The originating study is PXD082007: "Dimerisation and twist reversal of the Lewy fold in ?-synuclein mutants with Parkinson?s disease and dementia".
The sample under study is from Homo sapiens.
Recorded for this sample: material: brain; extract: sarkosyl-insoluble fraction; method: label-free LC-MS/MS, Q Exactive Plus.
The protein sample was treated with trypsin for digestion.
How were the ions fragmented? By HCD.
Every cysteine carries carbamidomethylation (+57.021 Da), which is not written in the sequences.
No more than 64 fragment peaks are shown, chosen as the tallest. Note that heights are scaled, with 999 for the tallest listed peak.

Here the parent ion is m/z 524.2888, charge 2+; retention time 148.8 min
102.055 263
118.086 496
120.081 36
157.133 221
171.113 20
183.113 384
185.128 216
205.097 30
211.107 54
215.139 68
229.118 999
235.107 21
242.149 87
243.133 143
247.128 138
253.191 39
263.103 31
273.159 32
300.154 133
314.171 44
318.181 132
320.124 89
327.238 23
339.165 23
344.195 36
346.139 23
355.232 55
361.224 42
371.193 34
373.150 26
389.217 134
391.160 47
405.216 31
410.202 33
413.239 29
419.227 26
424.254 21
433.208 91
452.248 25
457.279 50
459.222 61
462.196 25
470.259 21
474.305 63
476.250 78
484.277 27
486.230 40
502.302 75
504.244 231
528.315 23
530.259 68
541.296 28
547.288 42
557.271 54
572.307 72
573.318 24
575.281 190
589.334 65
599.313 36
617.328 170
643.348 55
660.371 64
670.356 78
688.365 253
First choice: LADFGLAIEV
Confidence: 99%
Alternative assignments: none
Chemical formula: C49H78N10O15; Backbone bonds with an ion: 7 of 9; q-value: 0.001; Neutral mass: 1046.563 Da
Fragment matches: y1 at 118.086; y2 at 247.128; b2 at 185.128; b3 at 300.154; b5 at 504.244; b6 at 617.328; b7 at 688.365; y2-H2O at 229.118; y4-H2O at 413.239; b5-H2O at 486.230; b6-H2O at 599.313; b7-H2O at 670.356; a2 at 157.133; a5 at 476.250; a6 at 589.334; a7 at 660.371; int GL at 171.113; int FG at 205.097; int IE-CO at 215.139; int DF-CO at 235.107; int GLA at 242.149; int IE at 243.133; int DF at 263.103; int AIE at 314.171; int FGL at 318.181; int DFG at 320.124; int GLAI at 355.232; int FGLA at 389.217; int ADFG at 391.160; int DFGL at 433.208; immonium E at 102.055; immonium F at 120.081